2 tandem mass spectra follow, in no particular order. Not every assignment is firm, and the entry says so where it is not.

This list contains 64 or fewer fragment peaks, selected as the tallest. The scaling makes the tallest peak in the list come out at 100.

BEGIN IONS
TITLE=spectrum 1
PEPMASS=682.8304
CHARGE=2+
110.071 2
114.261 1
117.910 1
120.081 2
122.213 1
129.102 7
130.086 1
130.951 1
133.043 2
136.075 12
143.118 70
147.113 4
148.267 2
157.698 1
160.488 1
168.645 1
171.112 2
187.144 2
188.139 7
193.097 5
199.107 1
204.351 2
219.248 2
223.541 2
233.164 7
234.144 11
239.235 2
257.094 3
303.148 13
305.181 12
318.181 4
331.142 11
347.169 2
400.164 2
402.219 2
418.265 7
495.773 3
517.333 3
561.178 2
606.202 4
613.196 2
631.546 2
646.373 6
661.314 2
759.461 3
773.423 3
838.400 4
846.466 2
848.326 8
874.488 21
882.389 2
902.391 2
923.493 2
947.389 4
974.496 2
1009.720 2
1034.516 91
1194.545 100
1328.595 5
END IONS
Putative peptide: (+57.02)-IC(+57.02)C(+57.02)DLEVLASK
Conf.: medium
Peak annotations: {"y1-18": 129.10, "y1-17": 130.09, "imm. C(cam)": 133.04, "a1": 143.12, "y1": 147.11, "b1": 171.11, "y2": 234.14, "a2": 303.15, "y3": 305.18, "b2": 331.14, "y4": 418.27, "y5": 517.33, "b4": 606.20, "y6": 646.37, "y7": 759.46, "b6": 848.33, "y8": 874.49, "b7": 947.39, "y9": 1034.52, "y10": 1194.55}

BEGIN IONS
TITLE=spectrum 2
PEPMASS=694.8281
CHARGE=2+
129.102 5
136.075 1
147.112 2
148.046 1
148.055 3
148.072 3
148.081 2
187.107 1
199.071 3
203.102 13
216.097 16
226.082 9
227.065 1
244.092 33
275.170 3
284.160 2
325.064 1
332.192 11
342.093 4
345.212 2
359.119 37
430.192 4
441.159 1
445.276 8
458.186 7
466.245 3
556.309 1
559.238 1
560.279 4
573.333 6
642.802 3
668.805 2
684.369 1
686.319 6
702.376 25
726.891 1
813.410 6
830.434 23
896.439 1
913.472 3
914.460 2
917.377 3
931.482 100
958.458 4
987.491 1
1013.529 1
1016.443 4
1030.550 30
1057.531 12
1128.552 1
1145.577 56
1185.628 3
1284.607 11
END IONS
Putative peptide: NEDVTQEQLGGAK
Conf.: fairly high
Mods: none | Cleavage: one end was not made by the enzyme
Peak annotations: {"y1-18": 129.10, "y1": 147.11, "a2": 216.10, "b2-18": 226.08, "b2-17": 227.07, "b2": 244.09, "y3": 275.17, "y4": 332.19, "b3-17": 342.09, "b3": 359.12, "a4": 430.19, "b4-17": 441.16, "y5": 445.28, "b4": 458.19, "y9^2+": 466.25, "y6-17": 556.31, "b5": 559.24, "y6": 573.33, "y7-18": 684.37, "parent-17^2+": 686.32, "y7": 702.38, "y8-17": 813.41, "y8": 830.43, "y9-18": 913.47, "y9-17": 914.46, "y9": 931.48, "y10-17": 1013.53, "y10": 1030.55, "y11-17": 1128.55, "y11": 1145.58}

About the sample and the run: Sample species: Mus musculus. The study identifies proteins interacting with the coinhibitory receptor PD-1 in primary mouse CD4+ effector T cells by affinity purification of endogenously Twin-Strep-tagged PD-1 followed by mass spectrometry. Cells from PD-1-OST knock-in mice and from wild-type control mice were left unstimulated or treated with pervanadate for 2, 5 or 15 min, in three independent biological replicates. The proteins underwent trypsin digestion. For these measurements the instrument was Orbitrap Fusion Lumos. Multiply charged fragments may be listed at their singly charged m/z, since the data were charge-deconvoluted.